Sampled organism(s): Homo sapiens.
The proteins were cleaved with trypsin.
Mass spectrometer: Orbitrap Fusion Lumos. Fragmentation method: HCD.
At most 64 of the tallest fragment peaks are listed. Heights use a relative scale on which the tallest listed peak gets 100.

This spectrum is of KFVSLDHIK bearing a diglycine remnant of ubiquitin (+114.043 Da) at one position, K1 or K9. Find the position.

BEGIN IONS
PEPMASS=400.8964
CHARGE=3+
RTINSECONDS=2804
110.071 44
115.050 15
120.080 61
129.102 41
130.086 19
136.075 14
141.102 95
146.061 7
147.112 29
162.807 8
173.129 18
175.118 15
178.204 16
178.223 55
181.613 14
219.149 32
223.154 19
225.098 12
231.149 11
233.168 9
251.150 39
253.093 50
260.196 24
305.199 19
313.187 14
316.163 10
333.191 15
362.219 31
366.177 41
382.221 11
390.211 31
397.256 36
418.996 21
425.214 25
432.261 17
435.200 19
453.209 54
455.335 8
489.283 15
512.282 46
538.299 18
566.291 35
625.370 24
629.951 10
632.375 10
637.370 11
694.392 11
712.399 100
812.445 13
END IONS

The modification lies on K1, hence K(gg)FVSLDHIK. Modification at K1 explains y3 at 397.256, y4 at 512.282 and y6 at 712.399; modification at K9 does not.

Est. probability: 0.99
Assignments: 110.071 (imm H); 120.080 (imm F); 129.102 (y1-H2O); 130.086 (y1-NH3); 147.112 (y1); 260.196 (y2); 313.187 (y5++); 362.219 (a2); 366.177 (int LDH); 390.211 (b2); 397.256 (y3); 453.209 (int SLDH); 489.283 (b3); 512.282 (y4); 625.370 (y5); 694.392 (y6-H2O); 712.399 (y6)